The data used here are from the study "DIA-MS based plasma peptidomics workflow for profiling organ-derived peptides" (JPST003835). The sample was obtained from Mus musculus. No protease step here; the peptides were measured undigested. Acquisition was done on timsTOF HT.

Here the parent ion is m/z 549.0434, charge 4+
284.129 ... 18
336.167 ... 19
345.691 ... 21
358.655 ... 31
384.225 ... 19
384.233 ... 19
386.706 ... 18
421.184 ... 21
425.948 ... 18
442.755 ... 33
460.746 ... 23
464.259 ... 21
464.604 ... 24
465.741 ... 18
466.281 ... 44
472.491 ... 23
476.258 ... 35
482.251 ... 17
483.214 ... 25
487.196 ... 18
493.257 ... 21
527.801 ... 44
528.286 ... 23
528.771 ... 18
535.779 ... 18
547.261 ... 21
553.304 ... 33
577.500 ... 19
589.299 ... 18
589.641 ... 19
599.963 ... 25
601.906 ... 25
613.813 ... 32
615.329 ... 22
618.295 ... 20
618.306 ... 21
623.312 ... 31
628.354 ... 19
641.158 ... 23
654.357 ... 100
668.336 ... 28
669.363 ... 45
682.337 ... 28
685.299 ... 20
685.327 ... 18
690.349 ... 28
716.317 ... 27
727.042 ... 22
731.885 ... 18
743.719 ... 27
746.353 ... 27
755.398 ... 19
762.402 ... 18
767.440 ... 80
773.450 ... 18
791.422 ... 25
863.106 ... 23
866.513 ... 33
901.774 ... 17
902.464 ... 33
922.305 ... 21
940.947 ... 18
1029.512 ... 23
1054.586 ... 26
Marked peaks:
* 483.214 = y4
* 613.813 = y11(2+)
* 654.357 = b5
* 767.440 = b6
* 384.225 = b6(2+)
* 866.513 = b7
* 535.779 = b9(2+)
Candidate sequences:
- KAYKYIVTCAVVQRSPYGF - very likely
Mods: none; Elemental formula: C103H157N25O26S; Intensity explained: 18%; Bonds covered: 6 of 18; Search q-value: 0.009; From protein: Dynein light chain Tctex-type 3 (Dynlt3, P56387); Position in protein: 60-78; Species: Mus musculus; Neutral mass: 2192.144 Da